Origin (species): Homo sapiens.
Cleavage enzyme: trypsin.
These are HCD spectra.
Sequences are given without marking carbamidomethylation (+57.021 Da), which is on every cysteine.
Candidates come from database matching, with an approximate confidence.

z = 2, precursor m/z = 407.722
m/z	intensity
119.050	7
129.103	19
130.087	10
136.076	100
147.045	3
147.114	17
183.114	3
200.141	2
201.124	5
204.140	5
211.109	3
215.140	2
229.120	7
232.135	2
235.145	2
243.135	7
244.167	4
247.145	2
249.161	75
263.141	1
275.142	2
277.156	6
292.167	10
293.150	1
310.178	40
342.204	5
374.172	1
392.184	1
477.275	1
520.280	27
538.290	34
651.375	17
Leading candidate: YIEVYK [90%]
PTMs: none
Elemental formula: C40H59N7O11
Calculated monoisotopic mass: 813.4273 Da
Cleavages seen: 4 of 5
Order not shown by the fragments: E3-V4
Peak annotations: 129.103 [y1-H2O], 130.087 [y1-NH3], 136.076 [imm Y], 147.114 [y1], 201.124 [internal EV-CO], 211.109 [internal EV-H2O], 215.140 [internal IE-CO], 229.120 [internal EV], 235.145 [internal VY-CO], 243.135 [internal IE], 249.161 [a2], 263.141 [internal VY], 277.156 [b2], 292.167 [y2-H2O], 293.150 [y2-NH3], 310.178 [y2], 342.204 [internal IEV], 374.172 [internal EVY-H2O], 392.184 [internal EVY], 520.280 [y4-H2O], 538.290 [y4], 651.375 [y5]